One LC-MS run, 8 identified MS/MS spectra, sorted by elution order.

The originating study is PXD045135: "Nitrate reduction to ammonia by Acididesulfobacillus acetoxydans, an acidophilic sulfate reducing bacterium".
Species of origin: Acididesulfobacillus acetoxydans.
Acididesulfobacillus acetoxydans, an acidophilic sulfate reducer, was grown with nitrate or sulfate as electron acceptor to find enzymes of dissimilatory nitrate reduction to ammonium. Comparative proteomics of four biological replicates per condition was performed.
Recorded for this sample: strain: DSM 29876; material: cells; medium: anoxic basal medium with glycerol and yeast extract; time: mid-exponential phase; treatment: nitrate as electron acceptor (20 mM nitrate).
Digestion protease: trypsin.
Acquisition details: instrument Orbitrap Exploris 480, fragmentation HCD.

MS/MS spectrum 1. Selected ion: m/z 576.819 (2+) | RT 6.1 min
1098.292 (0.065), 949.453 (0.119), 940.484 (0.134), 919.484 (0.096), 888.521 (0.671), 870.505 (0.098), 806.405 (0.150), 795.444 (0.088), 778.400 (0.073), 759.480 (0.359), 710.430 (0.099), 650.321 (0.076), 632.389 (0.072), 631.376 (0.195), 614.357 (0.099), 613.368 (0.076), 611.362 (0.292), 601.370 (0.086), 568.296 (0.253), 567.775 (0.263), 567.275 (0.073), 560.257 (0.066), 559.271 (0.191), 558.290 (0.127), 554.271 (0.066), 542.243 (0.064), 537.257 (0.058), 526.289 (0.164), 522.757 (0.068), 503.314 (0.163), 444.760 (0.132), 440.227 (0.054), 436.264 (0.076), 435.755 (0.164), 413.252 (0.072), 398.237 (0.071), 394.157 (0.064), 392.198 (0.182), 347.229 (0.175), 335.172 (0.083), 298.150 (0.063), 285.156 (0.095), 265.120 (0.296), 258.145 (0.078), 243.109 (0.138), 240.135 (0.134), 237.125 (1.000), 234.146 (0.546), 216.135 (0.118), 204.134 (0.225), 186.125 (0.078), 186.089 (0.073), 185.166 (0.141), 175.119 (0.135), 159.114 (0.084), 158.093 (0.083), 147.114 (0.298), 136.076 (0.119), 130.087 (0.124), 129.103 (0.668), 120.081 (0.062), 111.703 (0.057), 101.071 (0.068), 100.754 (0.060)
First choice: TYEKQGVISK 0.99
Monoisotopic mass: 1151.6186 Da; Cleavages seen: 8 of 9; Precursor neutral mass: 1151.623 Da
Marked peaks: y(1) 147.114 | y(2) 234.146 | y(3) 347.229 | y(5) 503.314 | y(6) 631.376 | y(7) 759.480 | y(8) 888.521 | y(8)++ 444.760 | y(9)++ 526.289 | b(2) 265.120 | b(3) 394.157 | b(5) 650.321 | b(7) 806.405 | b(8) 919.484 | y(1)-H2O 129.103 | y(1)-NH3 130.087 | y(2)-H2O 216.135 | y(6)-H2O 613.368 | y(6)-NH3 614.357 | y(8)-H2O 870.505 | y(8)-H2O++ 435.755 | a(2) 237.125 | p-NH3++ 568.296 | internal QG-CO 158.093 | internal QG 186.089 | internal EK-H2O 240.135 | internal EK 258.145 | internal QGV 285.156 | internal QGVI 398.237 | internal KQGV 413.252 | Imm-Q 101.071 | Imm-Y 136.076

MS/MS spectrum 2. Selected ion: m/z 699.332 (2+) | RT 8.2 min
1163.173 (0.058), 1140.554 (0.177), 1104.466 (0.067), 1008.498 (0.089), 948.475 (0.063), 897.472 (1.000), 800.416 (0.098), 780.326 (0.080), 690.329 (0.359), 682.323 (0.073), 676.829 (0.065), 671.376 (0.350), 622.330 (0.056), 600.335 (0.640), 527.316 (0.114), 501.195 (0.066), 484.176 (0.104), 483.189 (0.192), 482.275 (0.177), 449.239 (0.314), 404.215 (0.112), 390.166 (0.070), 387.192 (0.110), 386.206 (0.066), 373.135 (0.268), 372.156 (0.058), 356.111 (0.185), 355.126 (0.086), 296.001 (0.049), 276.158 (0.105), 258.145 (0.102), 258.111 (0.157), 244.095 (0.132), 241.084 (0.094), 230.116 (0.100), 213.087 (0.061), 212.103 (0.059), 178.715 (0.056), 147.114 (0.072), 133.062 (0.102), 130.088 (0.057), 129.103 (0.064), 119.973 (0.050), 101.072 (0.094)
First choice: QEDQPEAPVQEK 0.99
Monoisotopic mass: 1396.6470 Da; Cleavages seen: 9 of 11; Precursor neutral mass: 1396.649 Da
Marked peaks: y(1) 147.114 | y(2) 276.158 | y(3) 404.215 | y(5) 600.335 | y(6) 671.376 | y(7) 800.416 | y(8) 897.472 | y(8)++ 449.239 | y(10) 1140.554 | b(2) 258.111 | b(3) 373.135 | b(4) 501.195 | y(1)-H2O 129.103 | y(1)-NH3 130.088 | y(2)-H2O 258.145 | y(3)-H2O 386.206 | y(3)-NH3 387.192 | y(9)-NH3 1008.498 | b(2)-NH3 241.084 | b(3)-H2O 355.126 | b(3)-NH3 356.111 | b(4)-H2O 483.189 | b(4)-NH3 484.176 | b(7)-H2O 780.326 | a(1) 101.072 | a(2) 230.116 | p-H2O++ 690.329 | internal DQ 244.095

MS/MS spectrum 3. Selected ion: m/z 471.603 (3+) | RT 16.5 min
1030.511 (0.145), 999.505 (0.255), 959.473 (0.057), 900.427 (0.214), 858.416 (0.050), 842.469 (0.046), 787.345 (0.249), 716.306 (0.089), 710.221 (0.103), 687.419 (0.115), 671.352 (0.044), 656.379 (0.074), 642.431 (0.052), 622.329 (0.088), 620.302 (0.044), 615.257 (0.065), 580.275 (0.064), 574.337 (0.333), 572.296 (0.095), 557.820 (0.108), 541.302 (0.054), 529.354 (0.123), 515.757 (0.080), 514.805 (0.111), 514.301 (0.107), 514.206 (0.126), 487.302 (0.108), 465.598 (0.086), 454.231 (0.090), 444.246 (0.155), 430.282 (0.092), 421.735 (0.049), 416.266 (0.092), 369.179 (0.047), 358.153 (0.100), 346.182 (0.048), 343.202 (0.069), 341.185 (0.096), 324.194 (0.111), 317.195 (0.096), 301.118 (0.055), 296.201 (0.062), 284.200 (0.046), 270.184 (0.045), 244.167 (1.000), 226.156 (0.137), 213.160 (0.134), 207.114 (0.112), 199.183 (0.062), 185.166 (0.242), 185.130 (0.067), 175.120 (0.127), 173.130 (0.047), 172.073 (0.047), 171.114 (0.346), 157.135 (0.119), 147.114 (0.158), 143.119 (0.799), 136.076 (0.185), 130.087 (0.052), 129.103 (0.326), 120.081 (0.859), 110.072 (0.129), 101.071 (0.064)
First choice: QGLSPDKLSAVAAR 0.90
Monoisotopic mass: 1411.7783 Da; Cleavages seen: 8 of 13; Precursor neutral mass: 1411.787 Da
Marked peaks: y(1) 175.120 | y(3) 317.195 | y(4) 416.266 | y(5) 487.302 | y(6) 574.337 | y(7) 687.419 | y(10)++ 514.301 | y(11)++ 557.820 | b(4)-NH3 369.179 | b(6)-H2O 580.275 | a(1) 101.071 | p-H2O+++ 465.598 | y(10)++ M+1 514.805
Likely interfering peptide: GNELVLAAR (2+), giving b(2) 172.073 | b(3) 301.118 | y(4) 430.282 | y(5) 529.354 | y(6) 642.431

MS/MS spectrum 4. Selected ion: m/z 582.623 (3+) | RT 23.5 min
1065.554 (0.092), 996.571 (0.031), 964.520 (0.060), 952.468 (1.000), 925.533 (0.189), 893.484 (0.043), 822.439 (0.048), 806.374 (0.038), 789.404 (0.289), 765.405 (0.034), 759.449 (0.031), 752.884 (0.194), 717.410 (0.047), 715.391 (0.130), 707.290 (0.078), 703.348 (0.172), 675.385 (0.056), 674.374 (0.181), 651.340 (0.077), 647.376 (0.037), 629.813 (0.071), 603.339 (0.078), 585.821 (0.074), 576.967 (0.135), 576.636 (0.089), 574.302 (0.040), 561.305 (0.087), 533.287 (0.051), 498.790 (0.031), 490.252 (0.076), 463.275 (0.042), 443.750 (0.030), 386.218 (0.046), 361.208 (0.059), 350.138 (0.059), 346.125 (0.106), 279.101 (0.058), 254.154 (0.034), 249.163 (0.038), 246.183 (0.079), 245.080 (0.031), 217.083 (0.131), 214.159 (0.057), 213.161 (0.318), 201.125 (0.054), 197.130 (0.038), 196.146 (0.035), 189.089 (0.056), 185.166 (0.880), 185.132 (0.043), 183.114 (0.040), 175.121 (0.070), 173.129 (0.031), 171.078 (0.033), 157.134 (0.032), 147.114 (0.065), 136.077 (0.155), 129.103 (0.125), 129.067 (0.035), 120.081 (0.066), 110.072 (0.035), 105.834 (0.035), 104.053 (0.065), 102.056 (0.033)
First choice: TDEVMSSAPLPEKWR 0.99
Monoisotopic mass: 1744.8454 Da; Cleavages seen: 8 of 14; Precursor neutral mass: 1744.847 Da
Marked peaks: y(1) 175.121 | y(5) 715.391 | y(7) 925.533 | y(7)++ 463.275 | y(8) 996.571 | y(8)++ 498.790 | y(10)++ 585.821 | y(11)++ 651.340 | y(13)++ 765.405 | b(2) 217.083 | b(3) 346.125 | a(2) 189.089 | Imm-E 102.056 | Imm-M 104.053
Likely interfering peptide: VIYDAIEDVK (2+), giving y(1) 147.114 | b(2) 213.161 | y(2) 246.183 | y(3) 361.208 | y(4) 490.252 | y(5) 603.339 | y(6) 674.374 | y(7) 789.404 | y(8) 952.468 | y(9) 1065.554

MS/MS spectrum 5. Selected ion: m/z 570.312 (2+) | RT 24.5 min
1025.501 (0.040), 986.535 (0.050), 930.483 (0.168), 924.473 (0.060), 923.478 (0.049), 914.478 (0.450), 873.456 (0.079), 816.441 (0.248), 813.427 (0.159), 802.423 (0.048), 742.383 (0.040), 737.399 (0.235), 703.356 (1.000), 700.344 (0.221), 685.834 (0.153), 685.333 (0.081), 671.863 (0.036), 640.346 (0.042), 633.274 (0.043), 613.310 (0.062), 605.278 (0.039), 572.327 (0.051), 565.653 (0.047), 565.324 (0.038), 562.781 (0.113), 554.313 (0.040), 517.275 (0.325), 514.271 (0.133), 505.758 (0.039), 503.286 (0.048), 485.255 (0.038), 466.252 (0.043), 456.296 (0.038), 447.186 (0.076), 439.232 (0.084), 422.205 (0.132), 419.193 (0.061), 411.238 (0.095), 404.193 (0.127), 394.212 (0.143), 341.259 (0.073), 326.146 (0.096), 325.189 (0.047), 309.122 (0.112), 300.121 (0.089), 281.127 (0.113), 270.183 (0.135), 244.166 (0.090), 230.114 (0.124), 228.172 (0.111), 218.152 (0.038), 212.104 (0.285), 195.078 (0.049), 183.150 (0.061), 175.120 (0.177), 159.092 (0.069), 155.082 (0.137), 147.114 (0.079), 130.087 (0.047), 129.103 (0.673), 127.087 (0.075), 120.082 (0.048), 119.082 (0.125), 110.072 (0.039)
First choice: GPLAAYTFTAK 0.90
Monoisotopic mass: 1138.6023 Da; Cleavages seen: 3 of 10; Precursor neutral mass: 1138.609 Da
Marked peaks: y(1) 147.114 | y(2) 218.152 | b(2) 155.082 | y(1)-H2O 129.103 | y(1)-NH3 130.087 | a(2) 127.087 | Imm-F 120.082

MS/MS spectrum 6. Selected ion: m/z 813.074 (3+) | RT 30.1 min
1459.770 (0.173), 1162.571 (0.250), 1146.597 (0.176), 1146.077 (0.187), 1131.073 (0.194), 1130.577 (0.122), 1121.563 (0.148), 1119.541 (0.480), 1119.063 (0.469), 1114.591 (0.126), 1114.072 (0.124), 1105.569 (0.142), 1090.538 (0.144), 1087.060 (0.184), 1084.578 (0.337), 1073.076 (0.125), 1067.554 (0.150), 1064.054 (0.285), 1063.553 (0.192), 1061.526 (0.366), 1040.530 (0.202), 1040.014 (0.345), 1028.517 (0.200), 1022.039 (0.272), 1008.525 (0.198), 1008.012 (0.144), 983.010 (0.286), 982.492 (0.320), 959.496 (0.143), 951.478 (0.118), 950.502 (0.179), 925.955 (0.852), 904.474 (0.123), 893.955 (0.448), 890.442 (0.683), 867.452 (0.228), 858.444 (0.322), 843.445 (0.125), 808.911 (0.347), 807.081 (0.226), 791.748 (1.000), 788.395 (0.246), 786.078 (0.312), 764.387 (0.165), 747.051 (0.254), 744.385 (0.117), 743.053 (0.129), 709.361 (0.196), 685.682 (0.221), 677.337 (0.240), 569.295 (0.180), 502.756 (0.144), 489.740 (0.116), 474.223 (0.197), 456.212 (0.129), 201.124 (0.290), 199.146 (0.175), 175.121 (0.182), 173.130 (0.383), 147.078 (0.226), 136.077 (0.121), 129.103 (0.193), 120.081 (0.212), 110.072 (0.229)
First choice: LSGTDIAYELLQSHGRPM[Oxidation]NYR 0.99
Monoisotopic mass: 2436.1856 Da; Cleavages seen: 11 of 20; Precursor neutral mass: 2436.200 Da
Marked peaks: y(1) 175.121 | y(12)++ 744.385 | y(13)++ 808.911 | y(14)++ 890.442 | y(15)++ 925.955 | y(16)++ 982.492 | y(17)++ 1040.014 | y(18)++ 1090.538 | y(19)++ 1119.063 | y(20)++ 1162.571 | b(2) 201.124 | b(5) 474.223 | b(10) 1063.553 | y(14)-CH4SO++ 858.444 | y(15)-CH4SO++ 893.955 | y(16)-CH4SO++ 950.502 | y(17)-CH4SO++ 1008.012 | b(5)-H2O 456.212 | b(6)-H2O 569.295 | a(2) 173.130 | p-CH4SO+++ 791.748 | p-H2O+++ 807.081 | Imm-H 110.072 | Imm-Y 136.077

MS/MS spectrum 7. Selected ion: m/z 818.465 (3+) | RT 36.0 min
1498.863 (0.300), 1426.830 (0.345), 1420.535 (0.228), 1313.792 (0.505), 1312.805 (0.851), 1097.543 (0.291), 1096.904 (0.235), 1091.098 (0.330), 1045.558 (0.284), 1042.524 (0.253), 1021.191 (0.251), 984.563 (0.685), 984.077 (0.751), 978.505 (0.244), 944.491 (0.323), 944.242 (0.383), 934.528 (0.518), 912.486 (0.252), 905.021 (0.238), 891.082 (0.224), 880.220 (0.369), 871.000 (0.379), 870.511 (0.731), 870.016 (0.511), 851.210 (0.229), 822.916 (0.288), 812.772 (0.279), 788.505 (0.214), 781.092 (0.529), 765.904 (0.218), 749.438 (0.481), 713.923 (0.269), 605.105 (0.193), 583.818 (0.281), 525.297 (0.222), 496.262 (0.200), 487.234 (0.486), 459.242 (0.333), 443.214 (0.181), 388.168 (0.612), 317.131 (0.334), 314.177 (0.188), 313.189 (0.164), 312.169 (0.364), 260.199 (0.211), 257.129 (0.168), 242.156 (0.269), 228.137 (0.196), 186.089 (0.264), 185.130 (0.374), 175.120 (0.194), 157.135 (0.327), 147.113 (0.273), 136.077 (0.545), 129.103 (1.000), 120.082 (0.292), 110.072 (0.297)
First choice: AGGMAVVEGALANPIQSVKLSELAK 0.90
Monoisotopic mass: 2452.3359 Da; Cleavages seen: 11 of 24; Precursor neutral mass: 2452.373 Da
Marked peaks: y(1) 147.113 | y(7) 788.505 | y(12) 1312.805 | y(13) 1426.830 | y(13)++ 713.923 | y(14)++ 749.438 | y(17)++ 870.016 | y(18)++ 934.528 | y(19)++ 984.077 | b(3) 186.089 | b(4) 317.131 | b(5) 388.168 | b(6) 487.234 | y(1)-H2O 129.103 | a(6) 459.242 | p-NH3+++ 812.772 | internal GALA 313.189 | y(17)++ M+1 870.511

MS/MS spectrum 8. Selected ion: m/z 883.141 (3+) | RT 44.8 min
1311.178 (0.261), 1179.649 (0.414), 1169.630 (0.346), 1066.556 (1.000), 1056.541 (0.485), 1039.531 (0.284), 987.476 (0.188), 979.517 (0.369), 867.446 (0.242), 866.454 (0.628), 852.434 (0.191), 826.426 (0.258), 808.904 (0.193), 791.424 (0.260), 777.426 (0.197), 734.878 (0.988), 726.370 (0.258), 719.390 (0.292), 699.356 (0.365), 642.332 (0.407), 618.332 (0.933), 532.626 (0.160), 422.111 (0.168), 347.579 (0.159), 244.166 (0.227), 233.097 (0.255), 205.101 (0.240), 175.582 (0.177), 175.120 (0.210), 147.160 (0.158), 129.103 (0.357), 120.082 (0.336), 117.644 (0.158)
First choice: EISRPGSTDLLNNALSLFTPGSVMK 0.90
Monoisotopic mass: 2646.3687 Da; Cleavages seen: 10 of 24; Precursor neutral mass: 2646.401 Da
Marked peaks: y(6) 618.332 | y(7) 719.390 | y(8) 866.454 | y(9) 979.517 | y(10) 1066.556 | y(11) 1179.649 | b(10) 1056.541 | b(11) 1169.630 | b(12)++ 642.332 | b(13)++ 699.356 | b(14)++ 734.878 | b(15)++ 791.424 | y(1)-H2O 129.103 | b(10)-NH3 1039.531 | b(14)-NH3++ 726.370 | b(16)-NH3++ 826.426 | Imm-F 120.082